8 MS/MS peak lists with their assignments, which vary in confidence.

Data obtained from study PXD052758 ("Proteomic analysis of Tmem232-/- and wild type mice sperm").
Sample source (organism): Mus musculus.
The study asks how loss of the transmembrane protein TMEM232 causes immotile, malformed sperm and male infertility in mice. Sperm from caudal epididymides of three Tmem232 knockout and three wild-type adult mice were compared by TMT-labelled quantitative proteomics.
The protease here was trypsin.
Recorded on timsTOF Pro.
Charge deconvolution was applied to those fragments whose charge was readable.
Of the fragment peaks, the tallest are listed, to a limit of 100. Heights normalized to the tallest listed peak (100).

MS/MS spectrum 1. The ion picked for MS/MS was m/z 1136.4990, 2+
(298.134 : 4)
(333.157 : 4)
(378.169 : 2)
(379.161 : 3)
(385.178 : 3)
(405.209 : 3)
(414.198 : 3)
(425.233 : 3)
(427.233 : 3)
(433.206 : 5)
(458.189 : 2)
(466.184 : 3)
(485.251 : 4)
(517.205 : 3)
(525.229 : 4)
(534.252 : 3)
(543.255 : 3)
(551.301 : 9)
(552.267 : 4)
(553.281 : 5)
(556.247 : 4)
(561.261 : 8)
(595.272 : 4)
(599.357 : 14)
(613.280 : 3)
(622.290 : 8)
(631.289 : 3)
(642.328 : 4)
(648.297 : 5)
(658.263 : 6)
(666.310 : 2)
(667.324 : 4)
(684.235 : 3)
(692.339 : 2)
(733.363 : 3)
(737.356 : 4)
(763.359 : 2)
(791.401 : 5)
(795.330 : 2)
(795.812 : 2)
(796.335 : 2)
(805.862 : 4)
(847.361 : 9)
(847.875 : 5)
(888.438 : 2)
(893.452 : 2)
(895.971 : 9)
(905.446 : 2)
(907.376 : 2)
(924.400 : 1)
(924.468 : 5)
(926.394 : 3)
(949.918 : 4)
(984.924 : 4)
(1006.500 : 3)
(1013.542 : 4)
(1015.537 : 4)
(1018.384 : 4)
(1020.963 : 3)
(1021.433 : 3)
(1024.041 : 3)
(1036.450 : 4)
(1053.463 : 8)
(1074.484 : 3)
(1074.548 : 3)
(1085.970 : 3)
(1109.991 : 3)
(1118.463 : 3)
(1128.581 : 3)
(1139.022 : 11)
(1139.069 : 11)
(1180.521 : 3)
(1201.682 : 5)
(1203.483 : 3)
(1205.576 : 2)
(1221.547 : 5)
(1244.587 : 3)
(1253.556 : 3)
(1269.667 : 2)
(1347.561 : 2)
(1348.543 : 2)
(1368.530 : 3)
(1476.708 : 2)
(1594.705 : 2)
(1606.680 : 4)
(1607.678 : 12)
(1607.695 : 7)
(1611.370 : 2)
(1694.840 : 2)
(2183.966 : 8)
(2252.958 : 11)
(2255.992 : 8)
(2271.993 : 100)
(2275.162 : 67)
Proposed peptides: {"SLSSGFSPEEAQQQDEEFEK": 0.90}
Molecular formula: C96H142N24O40 | Protein match: 182 kDa tankyrase-1-binding protein (Tnks1bp1, P58871) | Position in protein: 974-993 | Residues the ladder does not order: S1-L2, S3-F6, D15-E16, E17-K20
Explained peaks: 2271.993 is prec | 847.361 is y14^2 | 561.261 is b6-H2O | 1607.695 is y13 13C | 648.297 is b7-H2O | 552.267 is y4 | 1606.680 is y13 | 1036.450 is y18^2 | 1180.521 is y9 | 1021.433 is b10 | 414.198 is b5-H2O | 534.252 is y4-H2O | 1074.484 is b11-H2O | 405.209 is y3-H2O | 666.310 is b7 | 796.335 is y6 | 907.376 is y7-NH3 | 795.330 is y13-NH3^2 | 763.359 is b8 | 924.400 is y7

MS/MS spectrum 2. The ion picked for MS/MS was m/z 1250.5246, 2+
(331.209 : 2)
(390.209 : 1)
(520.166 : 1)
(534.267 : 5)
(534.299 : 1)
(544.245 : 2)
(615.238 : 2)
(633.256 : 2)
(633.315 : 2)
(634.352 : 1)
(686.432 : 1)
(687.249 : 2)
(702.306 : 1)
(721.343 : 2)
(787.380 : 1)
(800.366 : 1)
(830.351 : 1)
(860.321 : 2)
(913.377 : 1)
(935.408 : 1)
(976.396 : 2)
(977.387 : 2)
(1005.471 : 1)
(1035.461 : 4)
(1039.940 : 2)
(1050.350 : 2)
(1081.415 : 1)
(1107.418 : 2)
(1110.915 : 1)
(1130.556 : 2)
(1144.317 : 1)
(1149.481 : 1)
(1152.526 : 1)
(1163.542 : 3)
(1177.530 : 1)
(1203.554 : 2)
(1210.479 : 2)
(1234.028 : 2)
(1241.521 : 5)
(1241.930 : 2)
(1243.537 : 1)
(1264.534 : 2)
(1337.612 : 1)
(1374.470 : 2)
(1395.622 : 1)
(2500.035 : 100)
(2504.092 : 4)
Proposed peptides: {"GTMDDISQEEGSSQGEESVSGSQR": 0.90}
Molecular formula: C95H154N30O47S | Protein match: Structural maintenance of chromosomes protein 1A (Smc1a, Q9CU62) | Position in protein: 945-968 | Residues the ladder does not order: G1-D5, S7-E9, E10-G11, G15-V19, S20-G21, S22-R24
Explained peaks: 2500.035 is prec | 1241.521 is prec-H2O^2 | 534.267 is y5 | 1035.461 is y10 | 1163.542 is y11 | 1039.940 is y20-NH3^2 | 615.238 is b6-H2O | 977.387 is b9 | 633.256 is b6 | 520.166 is b5 | 390.209 is y3 | 830.351 is b8-H2O | 1337.612 is y13

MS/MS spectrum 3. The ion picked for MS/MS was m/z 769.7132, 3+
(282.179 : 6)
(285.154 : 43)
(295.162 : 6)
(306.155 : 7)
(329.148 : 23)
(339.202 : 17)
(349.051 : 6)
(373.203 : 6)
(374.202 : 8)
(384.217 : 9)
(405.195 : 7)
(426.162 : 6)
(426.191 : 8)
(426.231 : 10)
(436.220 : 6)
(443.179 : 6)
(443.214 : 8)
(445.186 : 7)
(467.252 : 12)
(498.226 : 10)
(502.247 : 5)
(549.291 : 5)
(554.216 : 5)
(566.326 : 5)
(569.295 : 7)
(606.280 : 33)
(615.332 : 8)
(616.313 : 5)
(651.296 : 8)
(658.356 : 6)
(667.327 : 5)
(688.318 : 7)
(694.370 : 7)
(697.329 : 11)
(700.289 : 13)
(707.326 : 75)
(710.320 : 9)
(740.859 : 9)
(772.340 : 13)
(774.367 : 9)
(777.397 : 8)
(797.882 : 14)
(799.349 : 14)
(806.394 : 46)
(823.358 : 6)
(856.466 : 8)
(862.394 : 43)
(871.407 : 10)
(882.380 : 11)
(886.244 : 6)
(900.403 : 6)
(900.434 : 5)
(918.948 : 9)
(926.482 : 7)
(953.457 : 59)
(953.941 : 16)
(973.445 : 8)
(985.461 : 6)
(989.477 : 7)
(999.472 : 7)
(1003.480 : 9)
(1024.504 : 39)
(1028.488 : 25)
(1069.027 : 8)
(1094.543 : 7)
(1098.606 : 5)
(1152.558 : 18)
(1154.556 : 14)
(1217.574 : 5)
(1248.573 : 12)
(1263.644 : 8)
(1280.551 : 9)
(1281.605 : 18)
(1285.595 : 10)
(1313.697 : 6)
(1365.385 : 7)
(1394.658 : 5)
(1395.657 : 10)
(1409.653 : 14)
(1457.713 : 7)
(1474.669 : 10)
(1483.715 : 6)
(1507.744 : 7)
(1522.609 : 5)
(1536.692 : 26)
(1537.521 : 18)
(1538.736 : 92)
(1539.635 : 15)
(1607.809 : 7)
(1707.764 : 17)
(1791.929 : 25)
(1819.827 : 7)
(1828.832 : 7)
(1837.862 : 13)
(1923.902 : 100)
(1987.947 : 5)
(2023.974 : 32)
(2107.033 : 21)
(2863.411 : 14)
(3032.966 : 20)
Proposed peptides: {"GNLVSIENAQEQAFVTYHMR": 0.99}
Molecular formula: C100H155N29O32S | Protein match: Macrophage mannose receptor 1 (Mrc1, Q61830) | Position in protein: 981-1000 | Residues the ladder does not order: G1-L3, M19-R20
Explained peaks: 1923.902 is y16 | 707.326 is y5 | 953.457 is y7 | 806.394 is y6 | 862.394 is y14^2 | 285.154 is b3 | 1024.504 is y8 | 606.280 is y4 | 1152.558 is y9 | 1281.605 is y10 | 953.941 is y16-NH3^2 | 1409.653 is y11 | 797.882 is y13^2 | 1003.480 is y17-NH3^2 | 384.217 is b4 | 918.948 is y15^2 | 740.859 is y12^2 | 426.191 is y3-NH3 | 443.214 is y3 | 306.155 is y2 | 1819.827 is y15-NH3 | 1483.715 is b14-H2O | 566.326 is b6-H2O

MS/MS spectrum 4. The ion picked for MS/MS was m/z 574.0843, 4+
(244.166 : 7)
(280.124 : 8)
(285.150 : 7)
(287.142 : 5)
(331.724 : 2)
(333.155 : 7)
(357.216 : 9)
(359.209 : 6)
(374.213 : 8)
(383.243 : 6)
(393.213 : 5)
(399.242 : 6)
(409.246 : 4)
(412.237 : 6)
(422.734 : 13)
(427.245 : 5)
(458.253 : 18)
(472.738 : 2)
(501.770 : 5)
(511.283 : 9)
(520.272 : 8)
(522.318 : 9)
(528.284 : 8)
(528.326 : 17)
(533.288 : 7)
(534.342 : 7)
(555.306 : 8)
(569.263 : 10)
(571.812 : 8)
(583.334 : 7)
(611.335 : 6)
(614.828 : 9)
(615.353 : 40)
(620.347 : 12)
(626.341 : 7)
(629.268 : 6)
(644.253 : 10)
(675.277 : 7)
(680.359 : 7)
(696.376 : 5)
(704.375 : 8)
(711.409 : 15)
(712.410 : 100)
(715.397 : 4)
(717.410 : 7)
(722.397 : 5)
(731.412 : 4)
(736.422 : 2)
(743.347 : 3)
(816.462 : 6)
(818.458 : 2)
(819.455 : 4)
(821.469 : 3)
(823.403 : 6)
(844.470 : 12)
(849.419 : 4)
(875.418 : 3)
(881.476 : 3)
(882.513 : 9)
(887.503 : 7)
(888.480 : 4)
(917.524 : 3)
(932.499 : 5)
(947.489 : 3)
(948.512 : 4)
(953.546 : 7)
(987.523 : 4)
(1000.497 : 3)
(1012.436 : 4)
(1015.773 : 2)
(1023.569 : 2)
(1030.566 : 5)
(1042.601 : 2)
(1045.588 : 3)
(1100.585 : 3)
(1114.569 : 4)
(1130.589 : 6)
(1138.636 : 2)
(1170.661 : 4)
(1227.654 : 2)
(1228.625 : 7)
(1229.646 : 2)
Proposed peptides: {"LKPPTLIHGQAPSAGLPSQKPR": 0.60, "something else": 0.40}
Explained peaks: 712.410 is y6 | 615.353 is y5 | 528.326 is y4 | 882.513 is y8 | 953.546 is y9 | 383.243 is y3-NH3 | 409.246 is internal PPTL | 1023.569 is y10-NH3

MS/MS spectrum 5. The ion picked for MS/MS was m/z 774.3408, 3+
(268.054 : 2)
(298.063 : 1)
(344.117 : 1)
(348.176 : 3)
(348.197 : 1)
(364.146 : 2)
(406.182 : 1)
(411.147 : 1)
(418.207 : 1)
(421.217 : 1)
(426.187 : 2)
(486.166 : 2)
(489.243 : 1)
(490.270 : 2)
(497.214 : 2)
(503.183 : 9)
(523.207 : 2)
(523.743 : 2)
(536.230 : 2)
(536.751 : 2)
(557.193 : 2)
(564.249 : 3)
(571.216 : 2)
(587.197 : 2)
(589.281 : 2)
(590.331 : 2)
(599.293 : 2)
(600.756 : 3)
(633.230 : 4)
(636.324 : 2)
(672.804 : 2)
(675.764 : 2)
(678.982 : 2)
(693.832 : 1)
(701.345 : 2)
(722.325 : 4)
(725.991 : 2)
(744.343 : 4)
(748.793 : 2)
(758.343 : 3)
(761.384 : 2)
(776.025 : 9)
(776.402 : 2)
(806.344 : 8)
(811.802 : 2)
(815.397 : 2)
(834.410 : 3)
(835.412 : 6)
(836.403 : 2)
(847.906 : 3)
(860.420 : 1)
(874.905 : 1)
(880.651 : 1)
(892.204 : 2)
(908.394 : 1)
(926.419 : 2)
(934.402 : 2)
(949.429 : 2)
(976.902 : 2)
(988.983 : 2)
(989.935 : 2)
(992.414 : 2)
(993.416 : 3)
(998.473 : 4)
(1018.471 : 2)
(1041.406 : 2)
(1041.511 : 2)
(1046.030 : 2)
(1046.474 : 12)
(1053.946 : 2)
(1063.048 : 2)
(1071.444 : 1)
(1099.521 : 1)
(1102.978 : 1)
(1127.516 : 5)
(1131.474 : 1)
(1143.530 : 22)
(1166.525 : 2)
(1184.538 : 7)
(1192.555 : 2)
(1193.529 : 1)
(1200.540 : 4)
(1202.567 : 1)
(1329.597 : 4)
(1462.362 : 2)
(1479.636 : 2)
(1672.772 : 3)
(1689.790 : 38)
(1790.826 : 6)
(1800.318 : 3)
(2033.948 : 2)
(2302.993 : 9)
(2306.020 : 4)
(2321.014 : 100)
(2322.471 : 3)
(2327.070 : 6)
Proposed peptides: {"DGDGWTPLHAAAHWGVEDAC[Carbamidomethyl]R": 0.99}
Molecular formula: C100H141N31O32S | Protein match: Protein phosphatase 1 regulatory subunit 12C (Ppp1r12c, Q3UMT1) | Position in protein: 261-281 | Residues the ladder does not order: D1-D3, P7-L8, H9-A11, G15-V16, E17-D18, A19-R21
Explained peaks: 2321.014 is prec | 1689.790 is y15 | 806.344 is y7 | 1790.826 is y16 | 1200.540 is y10 | 1329.597 is b13 | 633.230 is y5-NH3 | 758.343 is b14^2 | 600.756 is y10^2 | 1672.772 is y15-NH3 | 1192.555 is b12 | 949.429 is b18-H2O^2 | 836.403 is b16^2 | 988.983 is y17^2 | 1479.636 is y13 | 2033.948 is y18 | 992.414 is y8 | 406.182 is y3

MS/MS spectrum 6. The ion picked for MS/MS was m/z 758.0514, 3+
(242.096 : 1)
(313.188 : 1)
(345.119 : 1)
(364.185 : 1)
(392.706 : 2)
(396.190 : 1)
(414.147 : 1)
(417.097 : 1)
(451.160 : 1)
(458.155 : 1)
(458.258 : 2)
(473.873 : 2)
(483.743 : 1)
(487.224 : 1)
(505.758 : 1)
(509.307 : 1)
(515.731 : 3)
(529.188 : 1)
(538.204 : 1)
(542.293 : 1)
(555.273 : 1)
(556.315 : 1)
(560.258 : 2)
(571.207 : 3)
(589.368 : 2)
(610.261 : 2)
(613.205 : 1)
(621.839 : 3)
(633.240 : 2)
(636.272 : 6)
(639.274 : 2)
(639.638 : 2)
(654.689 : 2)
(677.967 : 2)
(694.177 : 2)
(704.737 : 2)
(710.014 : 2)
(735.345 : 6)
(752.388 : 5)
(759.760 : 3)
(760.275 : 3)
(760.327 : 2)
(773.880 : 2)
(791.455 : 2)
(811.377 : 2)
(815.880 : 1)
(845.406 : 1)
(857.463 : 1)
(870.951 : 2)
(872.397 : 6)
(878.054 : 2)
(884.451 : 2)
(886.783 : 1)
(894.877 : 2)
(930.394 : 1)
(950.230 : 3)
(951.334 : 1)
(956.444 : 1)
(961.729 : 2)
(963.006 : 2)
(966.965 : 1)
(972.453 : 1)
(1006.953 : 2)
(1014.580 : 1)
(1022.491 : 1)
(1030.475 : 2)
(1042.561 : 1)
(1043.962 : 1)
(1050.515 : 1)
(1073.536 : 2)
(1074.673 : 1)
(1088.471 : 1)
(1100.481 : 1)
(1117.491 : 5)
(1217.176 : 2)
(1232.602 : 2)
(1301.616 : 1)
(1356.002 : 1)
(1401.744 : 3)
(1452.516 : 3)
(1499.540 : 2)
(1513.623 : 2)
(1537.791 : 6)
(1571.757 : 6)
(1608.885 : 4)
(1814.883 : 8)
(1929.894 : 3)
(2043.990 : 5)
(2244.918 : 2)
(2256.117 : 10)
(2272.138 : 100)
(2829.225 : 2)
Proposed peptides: {"KTLDKDPMLLSGTHVMEGSGR": 0.99}
Molecular formula: C95H162N28O32S2 | Protein match: Plasma membrane calcium-transporting ATPase 4 (Atp2b4, Q6Q477) | Position in protein: 248-268 | Residues the ladder does not order: K1-L3, K5-D6, P7-L9, E17-R21
Explained peaks: 2272.138 is prec | 1814.883 is y17 | 1537.791 is b14 | 1571.757 is y15 | 636.272 is y6 | 872.397 is y8 | 735.345 is y7 | 752.388 is prec-NH3^3 | 1117.491 is y11 | 621.839 is b11^2 | 1929.894 is y18 | 515.731 is y10^2 | 884.451 is b16^2 | 458.258 is b4 | 1030.475 is y10 | 1042.561 is b9 | 487.224 is y9^2 | 542.293 is internal PMLLS | 956.444 is y18-H2O^2 | 1100.481 is y11-NH3

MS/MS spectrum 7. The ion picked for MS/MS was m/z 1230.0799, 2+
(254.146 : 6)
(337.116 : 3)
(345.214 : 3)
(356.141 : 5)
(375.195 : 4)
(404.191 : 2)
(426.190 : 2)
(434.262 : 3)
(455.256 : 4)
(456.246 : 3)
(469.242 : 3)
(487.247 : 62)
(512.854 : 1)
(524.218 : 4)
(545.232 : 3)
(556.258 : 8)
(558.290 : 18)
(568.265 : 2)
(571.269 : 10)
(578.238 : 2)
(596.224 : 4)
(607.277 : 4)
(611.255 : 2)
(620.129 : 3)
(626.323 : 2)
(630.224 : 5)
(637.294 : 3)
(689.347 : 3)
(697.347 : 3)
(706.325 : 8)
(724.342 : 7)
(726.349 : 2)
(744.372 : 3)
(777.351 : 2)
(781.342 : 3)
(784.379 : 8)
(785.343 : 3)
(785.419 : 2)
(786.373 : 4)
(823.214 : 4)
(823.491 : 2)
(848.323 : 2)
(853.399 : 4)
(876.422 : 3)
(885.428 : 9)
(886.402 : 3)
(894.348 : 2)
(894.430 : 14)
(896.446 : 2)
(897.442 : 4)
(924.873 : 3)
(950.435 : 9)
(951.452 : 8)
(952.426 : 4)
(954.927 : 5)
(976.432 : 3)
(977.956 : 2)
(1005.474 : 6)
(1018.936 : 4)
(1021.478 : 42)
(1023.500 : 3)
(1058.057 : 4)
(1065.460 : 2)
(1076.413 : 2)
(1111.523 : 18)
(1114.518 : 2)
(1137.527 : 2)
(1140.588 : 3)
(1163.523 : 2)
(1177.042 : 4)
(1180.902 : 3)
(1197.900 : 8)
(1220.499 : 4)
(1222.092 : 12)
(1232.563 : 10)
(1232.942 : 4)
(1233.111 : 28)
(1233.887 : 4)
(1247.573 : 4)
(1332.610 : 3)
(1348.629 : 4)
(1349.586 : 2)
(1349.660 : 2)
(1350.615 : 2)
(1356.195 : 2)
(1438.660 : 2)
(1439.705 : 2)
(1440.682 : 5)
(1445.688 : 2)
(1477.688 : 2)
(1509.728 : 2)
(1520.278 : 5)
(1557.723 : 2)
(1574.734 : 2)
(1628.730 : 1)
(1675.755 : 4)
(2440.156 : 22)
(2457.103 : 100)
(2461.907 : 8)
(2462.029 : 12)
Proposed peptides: {"LSPEEPAPEAPETPETPEAPGGSAV": 0.90}
Molecular formula: C106H163N25O42 | Protein match: TSC22 domain family protein 3 (Tsc22d3, Q9Z2S7) | Position in protein: 113-137 | Residues the ladder does not order: L1-E5, P6-A7, P8-E9, P11-E12, P17-E18, P20-V25
Explained peaks: 487.247 is y6 | 1021.478 is b10 | 558.290 is y7 | 1111.523 is y12 | 950.435 is b9 | 885.428 is y10 | 706.325 is b7-H2O | 556.258 is b5 | 784.379 is y9 | 724.342 is b7 | 356.141 is internal PEE | 1675.755 is b16 | 1348.629 is b13 | 1247.573 is b12 | 469.242 is y6-H2O | 1445.688 is b14 | 1438.660 is y15 | 1574.734 is b15

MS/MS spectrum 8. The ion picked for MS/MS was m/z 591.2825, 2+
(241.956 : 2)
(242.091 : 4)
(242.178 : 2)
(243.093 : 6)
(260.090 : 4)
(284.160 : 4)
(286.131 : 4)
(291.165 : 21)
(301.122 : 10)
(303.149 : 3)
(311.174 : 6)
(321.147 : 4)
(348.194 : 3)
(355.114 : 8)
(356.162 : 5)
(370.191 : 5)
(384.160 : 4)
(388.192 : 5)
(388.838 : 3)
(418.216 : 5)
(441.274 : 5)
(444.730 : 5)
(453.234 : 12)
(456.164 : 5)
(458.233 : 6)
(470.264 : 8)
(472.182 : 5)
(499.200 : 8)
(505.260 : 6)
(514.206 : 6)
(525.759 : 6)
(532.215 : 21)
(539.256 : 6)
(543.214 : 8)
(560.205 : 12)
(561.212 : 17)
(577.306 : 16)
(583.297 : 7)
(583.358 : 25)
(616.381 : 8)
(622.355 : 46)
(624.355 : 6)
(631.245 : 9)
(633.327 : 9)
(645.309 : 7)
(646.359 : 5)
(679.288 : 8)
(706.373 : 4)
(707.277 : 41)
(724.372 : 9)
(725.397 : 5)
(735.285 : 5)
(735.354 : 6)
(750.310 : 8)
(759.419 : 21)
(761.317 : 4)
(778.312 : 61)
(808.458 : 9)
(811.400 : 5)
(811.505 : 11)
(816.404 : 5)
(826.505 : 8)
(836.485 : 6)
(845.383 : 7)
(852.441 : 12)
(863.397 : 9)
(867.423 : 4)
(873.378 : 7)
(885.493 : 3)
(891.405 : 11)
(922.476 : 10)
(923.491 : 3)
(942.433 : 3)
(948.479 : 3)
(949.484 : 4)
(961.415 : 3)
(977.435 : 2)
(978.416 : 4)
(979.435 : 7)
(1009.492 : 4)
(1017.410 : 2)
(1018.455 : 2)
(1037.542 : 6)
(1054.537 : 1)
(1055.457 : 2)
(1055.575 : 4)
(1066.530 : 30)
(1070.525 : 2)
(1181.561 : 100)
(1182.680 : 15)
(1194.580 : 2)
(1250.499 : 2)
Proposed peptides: {"DGSYHFALSGK": 0.99}
Molecular formula: C53H76N14O17 | Protein match: Cation-transporting ATPase (Atp13a4, S4R234) | Position in protein: 789-799 | Residues the ladder does not order: G10-K11
Explained peaks: 1181.561 is prec | 778.312 is b7 | 622.355 is y6 | 707.277 is b6 | 1066.530 is y10 | 759.419 is y7 | 532.215 is a5 | 291.165 is y3 | 453.234 is y8-NH3^2 | 560.205 is b5 | 891.405 is b8 | 922.476 is y8 | 863.397 is a8 | 873.378 is b8-H2O | 505.260 is y9^2 | 978.416 is b9 | 260.090 is b3 | 1009.492 is y9